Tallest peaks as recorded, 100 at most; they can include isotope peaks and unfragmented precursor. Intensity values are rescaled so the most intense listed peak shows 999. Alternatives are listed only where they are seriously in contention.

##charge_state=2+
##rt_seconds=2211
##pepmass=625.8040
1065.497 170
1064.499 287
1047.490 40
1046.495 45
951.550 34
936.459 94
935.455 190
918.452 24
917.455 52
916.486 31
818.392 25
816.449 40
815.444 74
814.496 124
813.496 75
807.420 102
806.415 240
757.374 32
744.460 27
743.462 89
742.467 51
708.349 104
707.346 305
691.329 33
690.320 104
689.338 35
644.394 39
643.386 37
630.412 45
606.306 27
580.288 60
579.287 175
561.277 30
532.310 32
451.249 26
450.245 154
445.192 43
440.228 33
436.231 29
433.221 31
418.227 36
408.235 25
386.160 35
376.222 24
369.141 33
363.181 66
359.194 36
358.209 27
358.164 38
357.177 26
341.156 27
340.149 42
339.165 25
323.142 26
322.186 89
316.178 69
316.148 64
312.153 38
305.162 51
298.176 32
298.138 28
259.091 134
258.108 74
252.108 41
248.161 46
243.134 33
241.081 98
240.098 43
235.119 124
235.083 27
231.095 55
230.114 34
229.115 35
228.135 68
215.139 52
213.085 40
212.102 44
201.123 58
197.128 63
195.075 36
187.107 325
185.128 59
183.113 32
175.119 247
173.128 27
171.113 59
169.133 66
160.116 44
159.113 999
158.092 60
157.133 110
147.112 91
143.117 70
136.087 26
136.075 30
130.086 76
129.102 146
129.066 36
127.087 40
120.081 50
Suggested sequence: SVEEVQEQFR (0.99)
PTMs: none
Calculated mass: 1249.5939 Da
Matched intensity: 63%
Bonds covered: 8 of 9
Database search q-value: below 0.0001
Source protein: Threonylcarbamoyl-AMP synthase (tsaC, B4F1M0)
Species: Proteus mirabilis
Order not fixed by the main ion series: S1-V2
Peak identities:
* 120.081 = Imm-F
* 158.092 = y1-NH3
* 159.113 = a2
* 160.116 = a2 iso1
* 175.119 = y1
* 187.107 = b2
* 228.135 = VQ internal
* 230.114 = QE-CO internal
* 231.095 = EE-CO internal
* 240.098 = QE-H2O internal
* 241.081 = EE-H2O internal
* 258.108 = QE internal
* 259.091 = EE internal
* 298.138 = b3-H2O
* 305.162 = y2-NH3
* 316.148 = b3
* 322.186 = y2
* 339.165 = EVQ-H2O internal
* 357.177 = EVQ internal
* 433.221 = y3-NH3
* 445.192 = b4
* 450.245 = y3
* 451.249 = y3 iso1
* 561.277 = y4-H2O
* 579.287 = y4
* 580.288 = y4 iso1
* 689.338 = y5-H2O
* 690.320 = y5-NH3
* 691.329 = y5-NH3 iso1
* 707.346 = y5
* 708.349 = y5 iso1
* 806.415 = y6
* 807.420 = y6 iso1
* 917.455 = y7-H2O
* 918.452 = y7-H2O iso1
* 935.455 = y7
* 936.459 = y7 iso1
* 1046.495 = y8-H2O
* 1047.490 = y8-H2O iso1
* 1064.499 = y8
* 1065.497 = y8 iso1
Probable second peptide in the scan: HPVTPWGVQTK, charge 2, m/z 625.34; its peaks: y1 147.112, b2 235.119, y2 248.161, y3 376.222, y5 532.310, y7 815.444, y8 916.486

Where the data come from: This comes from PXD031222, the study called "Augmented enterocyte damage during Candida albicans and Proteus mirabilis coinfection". Organisms in this study: Candida albicans and Proteus mirabilis HI4320. The study asks why coinfection of enterocytes with Candida albicans and Proteus mirabilis causes more host cell damage than either microbe alone. For proteomics, P. mirabilis was grown in plain cell culture medium (KBM) or in Candida-conditioned KBM (CCM) for 5 h. Bacterial pellets (proteome) and supernatants (secretome) were analysed to compare hemolysin HpmA abundance. Sample conditions: strain: HI4320; medium: KBM cell culture medium; treatment: none (unconditioned medium); time: 5 h. Digestion: trypsin. Data acquired on Q Exactive HF.